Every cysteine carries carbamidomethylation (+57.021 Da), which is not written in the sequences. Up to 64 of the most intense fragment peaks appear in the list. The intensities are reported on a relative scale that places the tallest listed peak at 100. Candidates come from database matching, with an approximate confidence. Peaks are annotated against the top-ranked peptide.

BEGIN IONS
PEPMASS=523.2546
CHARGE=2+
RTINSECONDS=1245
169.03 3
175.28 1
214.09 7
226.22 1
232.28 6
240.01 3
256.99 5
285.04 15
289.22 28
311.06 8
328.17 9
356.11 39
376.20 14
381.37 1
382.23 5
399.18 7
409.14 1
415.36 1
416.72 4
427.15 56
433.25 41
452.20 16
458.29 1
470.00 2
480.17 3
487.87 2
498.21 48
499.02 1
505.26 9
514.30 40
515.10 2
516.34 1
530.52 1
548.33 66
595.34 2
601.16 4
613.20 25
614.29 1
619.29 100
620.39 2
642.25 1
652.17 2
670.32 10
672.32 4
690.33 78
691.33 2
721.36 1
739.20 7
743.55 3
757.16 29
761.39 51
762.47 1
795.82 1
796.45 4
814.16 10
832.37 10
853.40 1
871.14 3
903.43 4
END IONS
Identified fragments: 232.28 [y2 +GR] | 289.22 [y3 +G] | 376.20 [y4 +S] | 433.25 [y5 +G] | 548.33 [y6 +D] | 619.29 [y7 +A] | 690.33 [y8 +A] | 761.39 [y9 +A] | 832.37 [y10 +A] | 416.72 [y10^2+] | 903.43 [y11 +A] | 452.20 [y11^2+] | 285.04 [b4] | 356.11 [b5 +A] | 427.15 [b6 +A] | 498.21 [b7 +A] | 613.20 [b8 +D] | 670.32 [b9 +G] | 757.16 [b10 +S] | 814.16 [b11 +G] | 601.16 [y7-H2O] | 672.32 [y8-H2O] | 480.17 [b7-H2O] | 595.34 [b8-H2O] | 652.17 [b9-H2O] | 739.20 [b10-H2O] | 796.45 [b11-H2O] | 328.17 [a5] | 399.18 [a6] | 514.30 [precursor-H2O^2+] | 499.02 [b7 iso1] | 614.29 [b8 iso1] | 620.39 [y7 iso1] | 691.33 [y8 iso1] | 762.47 [y9 iso1]
Leading candidate: AAAAAAADGSGGR
Est. probability: 0.99
Modifications: none; Formula: C40H68N16O17; Error: -0.2 ppm; Matched intensity: 92%; Backbone bonds with an ion: 10 of 12; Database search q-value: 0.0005; Neutral mass: 1044.495 Da; Order not shown by the fragments: G12-R13

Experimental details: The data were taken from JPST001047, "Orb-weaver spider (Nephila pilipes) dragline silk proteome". Source organism: Nephila pilipes. Conditions of this sample: material: dragline silk. The enzyme used for digestion was trypsin. The mass spectrometer used for acquisition was LTQ Orbitrap. Fragments were measured at unit resolution, so match them within 0.5 m/z.